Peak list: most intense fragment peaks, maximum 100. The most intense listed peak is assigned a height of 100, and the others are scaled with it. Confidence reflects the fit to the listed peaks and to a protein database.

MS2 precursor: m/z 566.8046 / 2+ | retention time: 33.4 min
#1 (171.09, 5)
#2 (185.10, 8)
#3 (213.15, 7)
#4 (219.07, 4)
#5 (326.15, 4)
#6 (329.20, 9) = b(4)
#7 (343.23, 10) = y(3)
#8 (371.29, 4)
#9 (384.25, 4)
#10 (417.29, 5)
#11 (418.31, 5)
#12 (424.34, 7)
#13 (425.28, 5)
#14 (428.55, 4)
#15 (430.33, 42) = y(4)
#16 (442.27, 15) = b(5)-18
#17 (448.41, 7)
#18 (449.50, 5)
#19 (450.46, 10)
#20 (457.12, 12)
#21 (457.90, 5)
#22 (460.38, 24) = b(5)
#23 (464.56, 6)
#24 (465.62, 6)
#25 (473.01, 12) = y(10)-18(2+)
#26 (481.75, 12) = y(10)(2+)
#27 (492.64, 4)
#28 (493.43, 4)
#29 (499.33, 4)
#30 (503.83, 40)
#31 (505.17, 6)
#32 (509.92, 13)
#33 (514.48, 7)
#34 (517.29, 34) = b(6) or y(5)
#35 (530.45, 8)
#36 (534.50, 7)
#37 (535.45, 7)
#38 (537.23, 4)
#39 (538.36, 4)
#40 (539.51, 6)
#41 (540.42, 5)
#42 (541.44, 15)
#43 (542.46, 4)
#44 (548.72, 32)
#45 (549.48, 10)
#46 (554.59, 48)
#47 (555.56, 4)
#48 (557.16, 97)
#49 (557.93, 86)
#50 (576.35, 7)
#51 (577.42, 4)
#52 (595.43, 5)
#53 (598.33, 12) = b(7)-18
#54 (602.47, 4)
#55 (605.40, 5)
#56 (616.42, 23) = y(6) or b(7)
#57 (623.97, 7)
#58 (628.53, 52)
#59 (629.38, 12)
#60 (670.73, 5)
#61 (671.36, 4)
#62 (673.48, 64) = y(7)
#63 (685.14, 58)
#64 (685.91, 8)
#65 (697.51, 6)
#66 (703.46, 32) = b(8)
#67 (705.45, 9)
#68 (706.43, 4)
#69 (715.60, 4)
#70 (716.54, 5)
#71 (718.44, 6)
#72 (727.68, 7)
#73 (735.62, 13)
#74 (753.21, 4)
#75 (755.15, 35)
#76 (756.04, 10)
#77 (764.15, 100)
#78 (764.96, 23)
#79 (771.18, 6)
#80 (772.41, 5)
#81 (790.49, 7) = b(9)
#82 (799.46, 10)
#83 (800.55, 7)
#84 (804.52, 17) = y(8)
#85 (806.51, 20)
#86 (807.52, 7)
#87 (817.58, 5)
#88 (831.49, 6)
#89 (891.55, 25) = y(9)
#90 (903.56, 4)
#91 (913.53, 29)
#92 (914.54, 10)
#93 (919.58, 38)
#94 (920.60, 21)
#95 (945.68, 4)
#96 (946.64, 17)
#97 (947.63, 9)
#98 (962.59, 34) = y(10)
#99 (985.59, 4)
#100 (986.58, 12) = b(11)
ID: GIASMGVSSPVK (99%)
Calculated monoisotopic mass: 1131.5958 Da; Precursor error: -1.0 ppm; Intensity explained: 26%; Neutral mass: 1131.595 Da

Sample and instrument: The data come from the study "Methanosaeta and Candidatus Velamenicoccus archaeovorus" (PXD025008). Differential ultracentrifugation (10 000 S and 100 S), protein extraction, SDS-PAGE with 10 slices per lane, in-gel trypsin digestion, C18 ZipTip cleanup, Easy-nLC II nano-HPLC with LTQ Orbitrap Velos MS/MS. Recorded for this sample: run type: fraction series; organism: Methanosaeta and Candidatus Velamenicoccus archaeovorus (enrichment culture); material: cells; medium: methanogenic medium with limonene as carbon source; fraction: gel slice 10. The protease here was trypsin. Which instrument and fragmentation? LTQ Orbitrap Velos and CID. MS2 resolution: low (0.5 m/z tolerance).